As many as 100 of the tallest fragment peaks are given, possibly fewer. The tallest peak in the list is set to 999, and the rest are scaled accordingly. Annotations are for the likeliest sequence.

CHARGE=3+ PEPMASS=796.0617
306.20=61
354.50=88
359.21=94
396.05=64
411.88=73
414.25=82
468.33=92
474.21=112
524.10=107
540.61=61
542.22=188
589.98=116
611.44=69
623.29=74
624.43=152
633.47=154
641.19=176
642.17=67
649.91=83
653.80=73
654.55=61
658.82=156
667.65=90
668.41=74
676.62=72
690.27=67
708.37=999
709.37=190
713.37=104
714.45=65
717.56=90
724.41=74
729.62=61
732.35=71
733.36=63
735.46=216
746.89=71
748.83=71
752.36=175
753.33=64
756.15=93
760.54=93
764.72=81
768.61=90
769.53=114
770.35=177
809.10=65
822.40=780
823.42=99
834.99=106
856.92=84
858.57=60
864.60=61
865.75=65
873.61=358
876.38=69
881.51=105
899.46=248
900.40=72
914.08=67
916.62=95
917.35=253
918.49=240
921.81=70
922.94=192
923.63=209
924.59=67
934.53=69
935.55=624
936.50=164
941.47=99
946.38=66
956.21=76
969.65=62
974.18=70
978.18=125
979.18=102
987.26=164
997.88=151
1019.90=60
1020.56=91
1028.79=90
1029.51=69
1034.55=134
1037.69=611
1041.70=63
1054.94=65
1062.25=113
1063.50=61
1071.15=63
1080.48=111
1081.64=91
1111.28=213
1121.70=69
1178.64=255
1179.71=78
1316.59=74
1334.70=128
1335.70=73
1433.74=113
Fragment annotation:
- 306.20: y5 2+
- 359.21: y3
- 411.88: y7 2+
- 414.25: b3
- 468.33: y8 2+
- 474.21: y4
- 542.22: b4
- 589.98: y11 2+
- 611.44: y5
- 623.29: b5-H2O
- 624.43: b10-H2O 2+
- 633.47: b10 2+
- 641.19: b5
- 642.17: b5 isotope
- 653.80: y12 2+
- 690.27: y6-H2O
- 708.37: y6
- 709.37: y6 isotope
- 717.56: b12-H2O 2+
- 735.46: y13 2+
- 752.36: b6-H2O
- 770.35: b6
- 809.10: y14 2+
- 822.40: y7
- 823.42: y7 isotope
- 873.61: y15 2+
- 899.46: b7-H2O
- 917.35: b7
- 922.94: y16 2+
- 935.55: y8
- 936.50: y8 isotope
- 978.18: y17-H2O 2+
- 987.26: y17 2+
- 1034.55: y9
- 1037.69: y18 2+
- 1071.15: b18 2+
- 1080.48: b8
- 1081.64: b8 isotope
- 1111.28: y19 2+
- 1121.70: y10
- 1178.64: y11
- 1179.71: y11 isotope
Proposed sequence: (fo)-HFTQVEFYQGSVLNPHDLAR - probable, 85%
Formula: C108H156N30O32; Calculated mass: 2385.1502 Da; Share of listed intensity explained: 62%; Backbone bonds with an ion: 18 of 19; Measured neutral mass: 2385.163 Da

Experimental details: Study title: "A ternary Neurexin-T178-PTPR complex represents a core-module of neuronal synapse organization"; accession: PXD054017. Species listed for the study: Mus musculus and Rattus norvegicus. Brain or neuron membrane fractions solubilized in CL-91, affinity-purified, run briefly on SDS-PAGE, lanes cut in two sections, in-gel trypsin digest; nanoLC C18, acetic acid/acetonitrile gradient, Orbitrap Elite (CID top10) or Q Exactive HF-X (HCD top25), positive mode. Sample conditions: material: brain membrane fraction; treatment: affinity purification with anti-CAC1E; method: Orbitrap Elite, CID top10. Digestion: trypsin. The fragments were produced by CID. MS2 resolution: low (0.5 m/z tolerance).